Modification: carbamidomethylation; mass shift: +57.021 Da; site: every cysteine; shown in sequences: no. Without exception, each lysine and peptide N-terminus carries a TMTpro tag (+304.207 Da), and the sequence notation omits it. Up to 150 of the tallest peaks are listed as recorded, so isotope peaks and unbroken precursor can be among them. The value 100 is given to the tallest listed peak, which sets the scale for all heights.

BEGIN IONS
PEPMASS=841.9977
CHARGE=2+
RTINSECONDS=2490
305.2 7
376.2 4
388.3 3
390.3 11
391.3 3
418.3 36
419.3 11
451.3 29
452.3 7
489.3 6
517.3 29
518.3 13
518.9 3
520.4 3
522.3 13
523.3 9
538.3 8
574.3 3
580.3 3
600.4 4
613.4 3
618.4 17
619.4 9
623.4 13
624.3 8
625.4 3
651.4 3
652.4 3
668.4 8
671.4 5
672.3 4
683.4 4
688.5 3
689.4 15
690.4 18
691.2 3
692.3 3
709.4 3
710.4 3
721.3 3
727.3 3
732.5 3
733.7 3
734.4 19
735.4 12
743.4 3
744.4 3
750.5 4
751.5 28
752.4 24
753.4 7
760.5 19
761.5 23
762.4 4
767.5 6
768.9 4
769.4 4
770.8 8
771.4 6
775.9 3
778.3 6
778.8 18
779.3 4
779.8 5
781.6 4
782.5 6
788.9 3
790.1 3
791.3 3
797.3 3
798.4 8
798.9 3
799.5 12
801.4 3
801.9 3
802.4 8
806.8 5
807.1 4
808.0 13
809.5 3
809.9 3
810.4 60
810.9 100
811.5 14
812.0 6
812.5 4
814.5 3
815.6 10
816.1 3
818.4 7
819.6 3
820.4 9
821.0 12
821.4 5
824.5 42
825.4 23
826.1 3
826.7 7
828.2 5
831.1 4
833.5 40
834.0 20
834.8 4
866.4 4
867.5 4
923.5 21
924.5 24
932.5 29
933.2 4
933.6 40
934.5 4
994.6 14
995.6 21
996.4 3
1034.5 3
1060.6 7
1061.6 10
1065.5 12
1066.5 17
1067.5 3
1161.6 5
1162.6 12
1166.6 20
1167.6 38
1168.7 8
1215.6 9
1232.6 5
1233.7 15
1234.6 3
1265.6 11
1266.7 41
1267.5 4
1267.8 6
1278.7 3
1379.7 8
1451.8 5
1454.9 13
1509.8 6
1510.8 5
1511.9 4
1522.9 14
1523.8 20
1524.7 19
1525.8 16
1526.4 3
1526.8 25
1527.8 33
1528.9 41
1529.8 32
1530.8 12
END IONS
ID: LVTAAGDQTAK
Match confidence: near certain
Modifications: only the fixed ones
Chemical formula: C61[13C]14H129N15[15N]4O23
Precursor error: -3.0 ppm
Share of listed intensity explained: 28%
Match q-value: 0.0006
From protein: Denticleless protein homolog (DTL, Q9NZJ0)
Protein's organism: Homo sapiens
Measured neutral mass: 1681.981 Da
Annotation: 390.3 is a1 | 418.3 is b1 | 419.3 is b1 13C | 451.3 is y1 | 452.3 is y1 13C | 517.3 is b2 | 518.3 is b2 13C | 522.3 is y2 | 600.4 is b3-18 | 618.4 is b3 | 619.4 is b3 13C | 623.4 is y3 | 671.4 is b4-18 | 689.4 is b4 | 732.5 is a5 | 734.4 is y4-17 | 751.5 is y4 | 760.5 is b5 | 799.5 is b6-18 | 833.5 is p-18^2 | 866.4 is y5 | 923.5 is y6 | 932.5 is b7 | 994.6 is y7 | 1060.6 is b8 | 1065.5 is y8 | 1161.6 is b9 | 1166.6 is y9 | 1215.6 is b10-17 | 1232.6 is b10 | 1265.6 is y10

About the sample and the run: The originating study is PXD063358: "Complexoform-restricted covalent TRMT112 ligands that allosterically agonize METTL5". The sample was sourced from Homo sapiens. Conditions of this sample: strain: Ramos; material: cells; extract: streptavidin enrichment of probe-labelled proteins (protein-directed ABPP); method: TMT multiplex, MS3, Orbitrap; multiplexed conditions: DMSO or competitors FWG-1A, FWG-1B, FWG-2A, FWG-2B (50 µM, 3 h) followed by alkyne probes FWG-3A, FWG-3B, FWG-4A, FWG-4B (10 µM, 1 h); fraction: 07. The enzyme used for digestion was trypsin. Spectra were acquired by CID fragmentation. MS2 resolution: low (0.5 m/z tolerance).